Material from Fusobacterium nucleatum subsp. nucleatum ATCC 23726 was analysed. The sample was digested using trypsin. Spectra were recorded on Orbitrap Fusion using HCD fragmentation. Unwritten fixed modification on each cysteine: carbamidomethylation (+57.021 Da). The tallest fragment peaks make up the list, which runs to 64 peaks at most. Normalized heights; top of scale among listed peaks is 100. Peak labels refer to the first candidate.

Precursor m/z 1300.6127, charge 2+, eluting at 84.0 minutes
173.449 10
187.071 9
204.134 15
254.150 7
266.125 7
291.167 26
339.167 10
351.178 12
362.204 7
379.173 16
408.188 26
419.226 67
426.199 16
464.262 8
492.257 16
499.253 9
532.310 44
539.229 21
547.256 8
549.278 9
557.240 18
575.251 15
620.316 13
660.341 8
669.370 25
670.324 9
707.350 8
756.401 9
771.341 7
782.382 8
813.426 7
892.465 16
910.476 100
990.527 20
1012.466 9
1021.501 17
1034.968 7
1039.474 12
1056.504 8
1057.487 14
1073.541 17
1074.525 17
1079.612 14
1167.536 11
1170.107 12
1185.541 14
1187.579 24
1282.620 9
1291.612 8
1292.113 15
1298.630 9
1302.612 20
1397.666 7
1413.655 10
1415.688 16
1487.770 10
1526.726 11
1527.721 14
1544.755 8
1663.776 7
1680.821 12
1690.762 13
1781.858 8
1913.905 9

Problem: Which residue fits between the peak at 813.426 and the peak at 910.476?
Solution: Peak-to-peak difference 97.050; matches proline (P), residue mass 97.053.

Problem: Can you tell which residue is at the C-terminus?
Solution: Lysine (K).

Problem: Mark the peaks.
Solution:
- b2, 187.07
- y2, 204.13
- int. HQ, 266.13
- y3, 291.17
- b4-18, 339.17
- y4, 362.20
- int. PGSH, 379.17
- y5, 419.23
- b5-18, 426.20
- int. PGSHI, 492.26
- y6, 532.31
- a6, 547.26
- int. PGSHIG, 549.28
- b6-18, 557.24
- b6, 575.25
- y7, 669.37
- b7-18, 670.32
- y8, 756.40
- y9, 813.43
- y10-18, 892.47
- y10, 910.48
- b19(2+), 1034.97
- b10-18, 1039.47
- y11-17, 1056.50
- b10, 1057.49
- y11, 1073.54
- b11-18, 1167.54
- b11, 1185.54
- y12, 1187.58
- precursor-18(2+), 1291.61
- precursor-17(2+), 1292.11
- b12, 1298.63
- y13, 1302.61
- b13, 1413.66
- y14, 1415.69
- y15-17, 1526.73
- y15-17+i, 1527.72
- y16-17, 1663.78
- y16, 1680.82
- b15, 1690.76
- y17, 1781.86

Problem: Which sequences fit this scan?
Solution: EGIGSMIMTHQIDNYPGSHIGASGK
Probability correct: 0.99

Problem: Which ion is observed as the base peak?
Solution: The peak at m/z 910.476 is the ion y10, which here means the last 10 residues (PGSHIGASGK), charge 1+.

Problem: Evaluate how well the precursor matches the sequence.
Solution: Theoretical m/z = 1300.6152, thus error = -1.9 ppm.